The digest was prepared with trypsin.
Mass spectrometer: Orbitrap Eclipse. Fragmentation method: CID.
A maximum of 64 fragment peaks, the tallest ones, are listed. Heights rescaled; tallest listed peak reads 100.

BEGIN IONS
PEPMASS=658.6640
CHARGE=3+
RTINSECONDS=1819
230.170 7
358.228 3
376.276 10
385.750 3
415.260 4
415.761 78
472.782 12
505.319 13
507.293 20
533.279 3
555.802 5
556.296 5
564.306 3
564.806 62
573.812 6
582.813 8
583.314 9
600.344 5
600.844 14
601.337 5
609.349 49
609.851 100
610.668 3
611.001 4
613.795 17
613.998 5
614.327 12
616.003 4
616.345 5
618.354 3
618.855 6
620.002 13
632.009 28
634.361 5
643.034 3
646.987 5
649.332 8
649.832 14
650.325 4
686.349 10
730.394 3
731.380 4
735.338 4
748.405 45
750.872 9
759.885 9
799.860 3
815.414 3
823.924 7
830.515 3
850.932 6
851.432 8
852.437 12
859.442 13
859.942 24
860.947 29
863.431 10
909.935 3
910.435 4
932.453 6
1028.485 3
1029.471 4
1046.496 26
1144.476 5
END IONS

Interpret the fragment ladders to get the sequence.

The neutral mass of the precursor (m/z 658.6640, 3+) is 1972.970 Da.

y ions in order from the C-terminus, measured from water plus a proton (19.018):
y1 376.276: +357.258 = K(+229.16)
y2 505.319: +129.043 = E
y3 634.361: +129.042 = E
y4 748.405: +114.044 = N
y5 863.431: +115.026 = D
y? 1144.476: +281.045 = a gap that this step does not resolve
Going from the last y ion to the whole peptide (MH+): 829.50 = a gap that this step does not resolve

Stepping through the b ions from the N-terminus, beginning from a proton (1.007):
b1 358.228: +357.221 = Q with the terminal +229.16
b3 830.515: +472.287 = a gap consistent with D + K(+229.16)

Sequence with mass gaps: [+229.1629]-Q(472.287 Da)(281.045 Da)DNEEK[+229.1629].

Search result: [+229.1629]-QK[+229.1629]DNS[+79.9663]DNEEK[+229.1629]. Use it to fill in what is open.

K[+229.1629]D accounts for the 472.287 gap (calc. 472.285).
NS[+79.9663] accounts for the 281.045 gap (calc. 281.041).
Its calculated mass is 1972.971 Da, and the precursor gives 1972.970.

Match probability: 0.99
Assignments: 230.170 is intact tag, 358.228 is b1, 376.276 is y1, 415.761 is b3^2, 472.782 is b4^2, 505.319 is y2, 507.293 is b5-H3PO4^2, 564.806 is b6-H3PO4^2, 613.795 is b6^2, 616.345 is y3-H2O, 634.361 is y3, 686.349 is b8-H3PO4^2, 730.394 is y4-H2O, 731.380 is y4-NH3, 735.338 is b8^2, 748.405 is y4, 750.872 is b9-H3PO4^2, 799.860 is b9^2, 830.515 is b3, 863.431 is y5, 932.453 is y6-H3PO4, 1046.496 is y7-H3PO4, 1144.476 is y7